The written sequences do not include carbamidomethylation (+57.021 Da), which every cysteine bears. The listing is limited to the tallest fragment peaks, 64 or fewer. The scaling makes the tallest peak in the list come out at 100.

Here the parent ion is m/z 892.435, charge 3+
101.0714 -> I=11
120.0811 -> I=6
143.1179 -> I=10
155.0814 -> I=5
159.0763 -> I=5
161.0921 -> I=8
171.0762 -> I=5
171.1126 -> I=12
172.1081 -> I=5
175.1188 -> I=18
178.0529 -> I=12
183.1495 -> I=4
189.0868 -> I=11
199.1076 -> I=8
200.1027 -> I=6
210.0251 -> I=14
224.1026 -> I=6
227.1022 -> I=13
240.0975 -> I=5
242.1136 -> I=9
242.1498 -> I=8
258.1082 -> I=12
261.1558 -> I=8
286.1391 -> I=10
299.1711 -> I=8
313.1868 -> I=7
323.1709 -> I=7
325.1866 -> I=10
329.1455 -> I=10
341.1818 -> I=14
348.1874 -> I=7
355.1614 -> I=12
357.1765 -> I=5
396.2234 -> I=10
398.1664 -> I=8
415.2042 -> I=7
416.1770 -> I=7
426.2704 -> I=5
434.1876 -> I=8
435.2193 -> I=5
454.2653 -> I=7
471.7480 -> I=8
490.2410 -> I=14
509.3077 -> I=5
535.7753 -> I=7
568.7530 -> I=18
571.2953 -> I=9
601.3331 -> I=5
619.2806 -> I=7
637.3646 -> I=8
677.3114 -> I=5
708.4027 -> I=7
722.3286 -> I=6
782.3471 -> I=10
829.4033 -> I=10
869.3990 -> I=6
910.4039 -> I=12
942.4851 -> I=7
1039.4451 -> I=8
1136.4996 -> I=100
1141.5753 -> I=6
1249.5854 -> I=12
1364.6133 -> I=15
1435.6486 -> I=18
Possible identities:
- TSSASPINALQAVADLPEQYEWER	secure
PTMs: none; Matched intensity: 72%; Measured neutral mass: 2674.283 Da; Order not shown by the fragments: T1-S2, S3-S5, P6-A9, Q11-A12, W22-E23
Peaks accounted for:
imm. Q	101.07
int AV-28	143.12
int SA	159.08
a2	161.09
b2-18	171.08
int AV	171.11
int QA-28	172.11
y1	175.12
b2	189.09
int PE-28	199.11
int QA	200.10
int PE	227.10
int LQ	242.15
b3-18	258.11
int VAD	286.14
int INA	299.17
int ALQ	313.19
int PIN	325.19
b4-18	329.15
int PEQ	355.16
int AVAD	357.18
int PINA	396.22
b5-18	416.18
b5	434.19
y3	490.24
int PINAL	509.31
y8(2+)	568.75
y4	619.28
int PINALQ	637.36
y5	782.35
b9	829.40
y6	910.40
b10	942.49
y7	1039.45
y8	1136.50
b12	1141.58
y9	1249.59
y10	1364.61
y11	1435.65

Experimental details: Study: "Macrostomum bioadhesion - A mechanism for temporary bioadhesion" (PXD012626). The sample derives from Macrostomum lignano. Sample details: strain: DV1; material: adhesive footprints. The digest was prepared with trypsin. Instrument: Q Exactive, HCD.